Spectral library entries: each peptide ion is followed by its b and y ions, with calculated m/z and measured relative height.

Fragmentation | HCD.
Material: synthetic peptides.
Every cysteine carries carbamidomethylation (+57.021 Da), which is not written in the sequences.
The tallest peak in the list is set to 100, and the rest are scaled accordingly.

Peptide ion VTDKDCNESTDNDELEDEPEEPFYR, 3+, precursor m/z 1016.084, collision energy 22
175.119	6	y1
201.123	2	b2
243.129	1	y3^2
338.182	3	y2
444.245	1	b4
469.224	36	y7^2
485.251	2	y3
533.746	2	y8^2
559.272	2	b5
582.303	51	y4
633.251	2	b11^2
655.780	2	y10^2
690.273	1	b12^2
711.346	10	y5
712.322	8	y11^2
719.303	3	b6
747.786	7	b13^2
776.844	1	y12^2
812.307	16	b14^2
833.346	4	b7
834.357	2	y13^2
840.389	4	y6
868.849	15	b15^2
891.379	1	y14^2
933.371	20	b16^2
937.441	100	y7
948.892	2	y15^2
962.388	13	b8
990.884	23	b17^2
999.416	3	y16^2
1042.932	5	y17^2
1049.420	6	b9
1055.406	52	b18^2
1066.484	16	y8
1103.932	2	b19^2
1107.453	2	y18^2
1150.468	6	b10
1164.475	2	y19^2
1168.453	4	b20^2
1181.511	30	y9
1232.974	19	b21^2
1265.495	4	b11
1310.554	23	y10
1355.035	1	b23^2
1379.538	1	b12
1423.638	10	y11
1436.567	1	b24^2
1494.565	3	b13
1552.680	2	y12
1623.608	3	b14
1736.692	2	b15

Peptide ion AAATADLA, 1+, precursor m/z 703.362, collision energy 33
143.081	54	b2
203.139	22	y2
214.119	69	b3
315.166	100	b4
386.203	22	b5
501.230	93	b6
614.314	22	b7

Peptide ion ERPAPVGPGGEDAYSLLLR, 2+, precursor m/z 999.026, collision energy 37
175.119	82	y1
286.151	48	b2
288.203	12	y2
401.287	10	y3
454.241	18	b4
514.371	8	y4
524.265	2	b11^2
581.778	11	b12^2
601.403	11	y5
617.297	17	b13^2
645.838	9	y12^2
650.362	22	b6
674.349	12	y13^2
698.828	5	b14^2
707.383	18	b7
742.344	10	b15^2
764.466	9	y6
772.409	16	y15^2
835.504	100	y7
861.458	4	b9
934.505	28	y18^2
950.531	20	y8
1047.522	11	b11
1079.573	4	y9
1136.595	9	y10
1162.549	66	b12
1193.616	14	y11
1233.586	17	b13
1290.669	39	y12
1347.690	49	y13
1396.649	6	b14
1446.759	10	y14
1483.681	11	b15
1543.812	31	y15
1596.765	9	b16
1614.849	6	y16
1709.849	4	b17
1711.901	41	y17
1822.933	4	b18

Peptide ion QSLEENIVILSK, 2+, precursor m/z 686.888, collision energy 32
147.113	30	y1
216.098	36	b2
234.145	100	y2
329.182	15	b3
347.229	90	y3
458.225	6	b4
460.313	68	y4
559.381	50	y5
587.267	1	b5
672.465	18	y6
701.310	2	b6
786.508	36	y7
814.394	4	b7
913.463	3	b8
915.551	45	y8
1044.594	37	y9
1157.678	22	y10
1226.663	2	b11
1244.710	10	y11

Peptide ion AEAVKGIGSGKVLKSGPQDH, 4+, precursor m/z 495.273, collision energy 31
156.077	40	y1
201.087	71	b2
248.611	11	y4^2
271.104	11	y2
272.124	24	b3
277.122	4	y5^2
320.638	7	y6^2
370.208	3	y10^3
371.193	4	b4
384.685	7	y7^2
389.216	4	y11^3
399.162	3	y3
418.226	8	y12^3
437.233	9	y13^3
441.227	7	y8^2
490.762	29	y9^2
493.935	9	y15^3
536.634	61	y16^3
549.319	4	b12^2
553.237	17	y5
554.809	4	y10^2
556.309	5	b6
569.656	21	y17^3
569.997	19	b18^3
583.320	8	y11^2
593.336	100	y18^3
608.339	4	b19^3
626.836	7	y12^2
636.350	45	y19^3
640.269	35	y6
655.347	40	y13^2
669.393	5	b7
669.909	4	b14^2
711.889	7	y14^2
713.425	1	b15^2
726.414	3	b8
740.399	52	y15^2
768.363	13	y7
804.447	20	y16^2
813.446	3	b9
881.448	11	y8
980.516	4	y9

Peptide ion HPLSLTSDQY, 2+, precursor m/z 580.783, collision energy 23
182.081	80	y1
235.119	10	b2
310.140	21	y2
325.187	15	b6^2
348.203	6	b3
368.703	1	b7^2
425.167	6	y3
426.217	31	b8^2
435.235	14	b4
490.246	22	b9^2
512.199	6	y4
548.319	32	b5
613.246	6	y5
649.367	62	b6
726.330	1	y6
736.399	44	b7
813.362	1	y7
851.426	62	b8
979.484	100	b9

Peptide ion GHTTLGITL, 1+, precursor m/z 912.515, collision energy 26
195.088	6	b2
296.135	16	b3
397.183	14	b4
510.267	34	b5
567.289	40	b6
617.387	5	y6
680.373	100	b7
781.420	34	b8